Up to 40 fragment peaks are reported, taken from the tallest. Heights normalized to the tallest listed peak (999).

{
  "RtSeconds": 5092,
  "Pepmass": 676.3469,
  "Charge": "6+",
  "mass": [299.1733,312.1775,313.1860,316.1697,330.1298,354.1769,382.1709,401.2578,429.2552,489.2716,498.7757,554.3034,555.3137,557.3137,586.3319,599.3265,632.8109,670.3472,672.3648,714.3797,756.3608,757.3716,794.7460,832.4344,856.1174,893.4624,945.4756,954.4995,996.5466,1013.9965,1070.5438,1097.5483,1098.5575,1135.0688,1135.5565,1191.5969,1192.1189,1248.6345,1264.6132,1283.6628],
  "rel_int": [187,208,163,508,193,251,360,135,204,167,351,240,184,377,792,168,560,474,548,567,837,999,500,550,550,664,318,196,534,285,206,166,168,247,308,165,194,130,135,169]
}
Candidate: MALIQMGSVEEAVQALIELHNHDLGENHHLRVSFSK (confidence 90%)
Formula: C176H282N52O54S2
Precursor mass error: +0.4 ppm
Intensity explained: 37%
Bond coverage: 10 of 35
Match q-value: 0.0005
Stretches of unproven order: M1-L3, M6-Q14, N21-K36
Fragment ions: y16²⁺ at 945.48, y17²⁺ at 1014.00, y18²⁺ at 1070.54, y19²⁺ at 1135.07, y20²⁺ at 1191.60, y20³⁺ at 794.75, y21³⁺ at 832.43, y22²⁺ at 1283.66, y22³⁺ at 856.12, b3 at 316.17, b4 at 429.26, b5 at 557.31, b6-H2O at 670.35, a4 at 401.26, int(AVQ) at 299.17, int(QAL) at 313.19, int(EEA) at 330.13

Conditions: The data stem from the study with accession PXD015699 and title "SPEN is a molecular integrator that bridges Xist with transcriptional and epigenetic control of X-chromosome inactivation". Sample organism: Mus musculus. Sample details: material: nuclear extract; extract: GFP-trap immunoprecipitate. The proteins underwent trypsin digestion. Measured on Q Exactive HF-X (HCD).